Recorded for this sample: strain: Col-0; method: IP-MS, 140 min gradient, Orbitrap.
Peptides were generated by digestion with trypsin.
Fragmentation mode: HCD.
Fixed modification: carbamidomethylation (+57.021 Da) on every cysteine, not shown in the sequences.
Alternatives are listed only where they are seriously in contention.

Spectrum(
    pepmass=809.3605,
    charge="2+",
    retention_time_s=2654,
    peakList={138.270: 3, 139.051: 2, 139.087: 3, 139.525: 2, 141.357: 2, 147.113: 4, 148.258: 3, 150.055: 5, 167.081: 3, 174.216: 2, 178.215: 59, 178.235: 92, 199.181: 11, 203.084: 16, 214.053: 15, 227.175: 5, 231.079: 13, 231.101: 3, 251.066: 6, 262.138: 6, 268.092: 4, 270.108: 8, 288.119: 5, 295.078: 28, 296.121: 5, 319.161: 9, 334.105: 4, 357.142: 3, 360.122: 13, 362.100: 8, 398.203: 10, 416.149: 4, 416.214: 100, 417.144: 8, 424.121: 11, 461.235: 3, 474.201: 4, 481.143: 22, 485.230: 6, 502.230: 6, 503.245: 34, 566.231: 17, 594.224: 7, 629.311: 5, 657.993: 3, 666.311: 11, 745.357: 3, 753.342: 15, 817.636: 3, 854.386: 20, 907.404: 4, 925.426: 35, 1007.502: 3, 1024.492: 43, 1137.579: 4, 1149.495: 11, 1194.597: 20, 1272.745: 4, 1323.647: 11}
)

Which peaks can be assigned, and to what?
y1: 147.113
y2: 262.138
y3: 319.161
y4: 416.214
y5: 503.245
y6: 666.311
y7: 753.342
y8: 854.386
y9: 925.426
y10: 1024.492
y11: 1137.579
y12: 1194.597
y13: 1323.647
b2: 295.078
b3: 424.121
b4: 481.143
b5: 594.224
y4-H2O: 398.203
y5-H2O: 485.230
b2-CH4SO: 231.079
b3-CH4SO: 360.122
b4-CH4SO: 417.144
a5: 566.231
int(PGD): 270.108
int(M[Oxidation]EG): 334.105
int(SPGD): 357.142

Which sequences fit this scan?
M[Oxidation]M[Oxidation]EGIVATSYSPGDK 99%

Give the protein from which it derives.
Putative H/ACA ribonucleoprotein complex subunit 1-like protein 1 (At3g03920, Q8VZT0), residues 115 to 129; number of other genes with the same peptide: 2.

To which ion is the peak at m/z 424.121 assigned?
You are looking at b3 at m/z 424.121, which corresponds to the first 3 residues (MME), charge 1+.